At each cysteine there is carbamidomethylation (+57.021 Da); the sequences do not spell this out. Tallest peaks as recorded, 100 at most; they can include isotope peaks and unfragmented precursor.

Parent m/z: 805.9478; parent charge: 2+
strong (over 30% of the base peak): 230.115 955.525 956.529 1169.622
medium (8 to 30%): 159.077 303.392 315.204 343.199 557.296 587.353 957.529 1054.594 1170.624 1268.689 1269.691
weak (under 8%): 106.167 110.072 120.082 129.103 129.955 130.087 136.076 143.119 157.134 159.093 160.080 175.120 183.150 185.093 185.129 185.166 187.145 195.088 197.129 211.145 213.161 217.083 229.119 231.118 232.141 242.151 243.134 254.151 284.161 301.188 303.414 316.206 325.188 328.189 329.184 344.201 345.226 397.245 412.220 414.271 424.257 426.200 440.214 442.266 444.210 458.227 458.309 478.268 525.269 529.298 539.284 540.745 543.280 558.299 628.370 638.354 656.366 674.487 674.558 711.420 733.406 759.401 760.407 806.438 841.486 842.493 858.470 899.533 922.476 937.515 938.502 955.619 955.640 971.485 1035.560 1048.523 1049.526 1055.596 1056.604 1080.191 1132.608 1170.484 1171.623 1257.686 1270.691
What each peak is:
ion	m/z
y_1	175.12
y_2	232.14
y_3	345.23
y_4	458.31
y_5	587.35
y_7	759.40
y_8	858.47
y_9	955.53
y_9^2	478.27
y_10	1054.59
y_11	1169.62
y_12	1268.69
b_2	159.08
b_3	230.12
b_4	343.20
b_5	442.27
b_6	557.30
b_7	656.37
y_9-H2O	937.52
y_9-NH3	938.50
b_4-H2O	325.19
b_5-H2O	424.26
b_6-H2O	539.28
b_7-H2O	638.35
a_4	315.20
a_5	414.27
a_6	529.30
a_7	628.37
int. AI-CO	157.13
int. AI	185.13
int. IV-CO	185.17
int. VP	197.13
int. IV	213.16
int. GAI	242.15
int. EL	243.13
int. PVG	254.15
int. IVD	328.19
b_2 13C	160.08
b_3 13C	231.12
a_4 13C	316.21
b_4 13C	344.20
b_6 13C	558.30
y_7 13C	760.41
y_9 13C	956.53
y_9 13C2	957.53
y_10 13C	1055.60
y_10 13C2	1056.60
y_11 13C	1170.62
y_11 13C2	1171.62
y_12 13C	1269.69
y_12 13C2	1270.69
First choice: TGAIVDVPVGDELLGR - almost certain, 99%
Monoisotopic mass: 1609.8675 Da; Error: +8.4 ppm; Intensity explained: 76%; Bond coverage: 13 of 15; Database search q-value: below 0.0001; Protein: ATP synthase subunit alpha, mitochondrial (blw, P35381); Organism: Drosophila melanogaster; Order not fixed by the main ion series: T1-G2, G10-D11

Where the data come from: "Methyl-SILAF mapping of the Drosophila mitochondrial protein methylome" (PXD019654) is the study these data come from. Taxon: Drosophila melanogaster. Larvae grown on holidic food with light or isotope-labelled serine; total larval proteins reduced, alkylated, trypsin-digested, desalted on C18; LC-MS/MS on Q Exactive HF. The protease used was trypsin. Fragmentation type: HCD.